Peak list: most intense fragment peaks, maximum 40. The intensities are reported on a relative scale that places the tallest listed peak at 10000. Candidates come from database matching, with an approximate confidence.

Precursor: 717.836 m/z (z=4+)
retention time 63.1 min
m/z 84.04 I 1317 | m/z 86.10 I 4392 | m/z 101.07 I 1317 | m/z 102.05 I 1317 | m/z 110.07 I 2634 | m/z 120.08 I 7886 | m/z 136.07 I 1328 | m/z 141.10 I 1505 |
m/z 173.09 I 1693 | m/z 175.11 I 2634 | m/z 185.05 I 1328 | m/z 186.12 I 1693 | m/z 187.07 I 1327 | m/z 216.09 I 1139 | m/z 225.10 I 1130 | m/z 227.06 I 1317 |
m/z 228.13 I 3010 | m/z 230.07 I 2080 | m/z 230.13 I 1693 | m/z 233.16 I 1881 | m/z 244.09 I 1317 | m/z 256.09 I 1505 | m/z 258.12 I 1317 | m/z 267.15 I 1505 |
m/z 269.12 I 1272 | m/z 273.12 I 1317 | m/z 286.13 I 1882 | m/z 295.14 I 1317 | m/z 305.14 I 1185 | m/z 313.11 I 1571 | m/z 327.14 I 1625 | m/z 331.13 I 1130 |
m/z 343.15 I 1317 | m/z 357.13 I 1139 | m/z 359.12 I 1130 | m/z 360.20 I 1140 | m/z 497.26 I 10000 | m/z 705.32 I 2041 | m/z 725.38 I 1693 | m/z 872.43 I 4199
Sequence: TADQDSATSQFFINVADNAFLDHGQR
Certainty: 60%
Not ruled out: something unlisted - 40%
Ion assignments:
m/z 84.04 I 1317 = Imm-Q-NH3 | m/z 86.10 I 4392 = Imm-L/I | m/z 101.07 I 1317 = Imm-Q | m/z 102.05 I 1317 = none | m/z 110.07 I 2634 = Imm-H | m/z 120.08 I 7886 = Imm-F | m/z 136.07 I 1328 = none | m/z 141.10 I 1505 = none |
m/z 173.09 I 1693 = b2 | m/z 175.11 I 2634 = y1 | m/z 185.05 I 1328 = none | m/z 186.12 I 1693 = none | m/z 187.07 I 1327 = int AD | m/z 216.09 I 1139 = none | m/z 225.10 I 1130 = none | m/z 227.06 I 1317 = none |
m/z 228.13 I 3010 = int IN | m/z 230.07 I 2080 = int DN | m/z 230.13 I 1693 = none | m/z 233.16 I 1881 = none | m/z 244.09 I 1317 = none | m/z 256.09 I 1505 = none | m/z 258.12 I 1317 = none | m/z 267.15 I 1505 = int FF-CO |
m/z 269.12 I 1272 = none | m/z 273.12 I 1317 = none | m/z 286.13 I 1882 = int VAD | m/z 295.14 I 1317 = int FF | m/z 305.14 I 1185 = none | m/z 313.11 I 1571 = none | m/z 327.14 I 1625 = none | m/z 331.13 I 1130 = none |
m/z 343.15 I 1317 = none | m/z 357.13 I 1139 = none | m/z 359.12 I 1130 = int DQD | m/z 360.20 I 1140 = y3 | m/z 497.26 I 10000 = y4 | m/z 705.32 I 2041 = none | m/z 725.38 I 1693 = y6 | m/z 872.43 I 4199 = y7

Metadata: The digest was prepared with trypsin.